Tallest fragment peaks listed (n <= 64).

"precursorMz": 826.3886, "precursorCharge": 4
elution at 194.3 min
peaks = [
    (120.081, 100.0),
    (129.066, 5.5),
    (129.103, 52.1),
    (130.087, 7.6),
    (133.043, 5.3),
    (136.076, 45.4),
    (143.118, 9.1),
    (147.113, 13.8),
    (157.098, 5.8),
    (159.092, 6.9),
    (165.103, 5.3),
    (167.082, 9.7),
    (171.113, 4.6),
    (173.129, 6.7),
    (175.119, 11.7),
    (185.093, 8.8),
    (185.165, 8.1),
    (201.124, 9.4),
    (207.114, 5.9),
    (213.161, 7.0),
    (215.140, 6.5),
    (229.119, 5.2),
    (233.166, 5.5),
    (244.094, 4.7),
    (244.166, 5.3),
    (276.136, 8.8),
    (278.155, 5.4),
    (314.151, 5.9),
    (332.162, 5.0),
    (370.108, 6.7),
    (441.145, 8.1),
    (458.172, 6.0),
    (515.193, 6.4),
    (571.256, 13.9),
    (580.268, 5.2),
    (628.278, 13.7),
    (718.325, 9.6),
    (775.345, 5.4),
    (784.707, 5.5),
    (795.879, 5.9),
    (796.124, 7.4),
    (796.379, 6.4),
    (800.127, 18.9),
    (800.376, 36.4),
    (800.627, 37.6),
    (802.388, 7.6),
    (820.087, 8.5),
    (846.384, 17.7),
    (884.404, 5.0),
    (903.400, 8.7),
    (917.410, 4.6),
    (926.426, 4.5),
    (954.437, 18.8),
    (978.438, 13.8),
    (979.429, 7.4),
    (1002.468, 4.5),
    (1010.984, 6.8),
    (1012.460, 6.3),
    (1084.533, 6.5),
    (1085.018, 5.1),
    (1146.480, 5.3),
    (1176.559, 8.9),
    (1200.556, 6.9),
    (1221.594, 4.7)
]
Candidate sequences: none found

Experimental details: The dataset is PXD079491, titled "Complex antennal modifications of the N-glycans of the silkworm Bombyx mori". Origin (species): Bombyx mori. Sample details: extract: HILIC glycopeptide enrichment, trypsin in-solution digest. Digestion was done with trypsin. The instrument was Q Exactive HF, and the fragmentation method was HCD.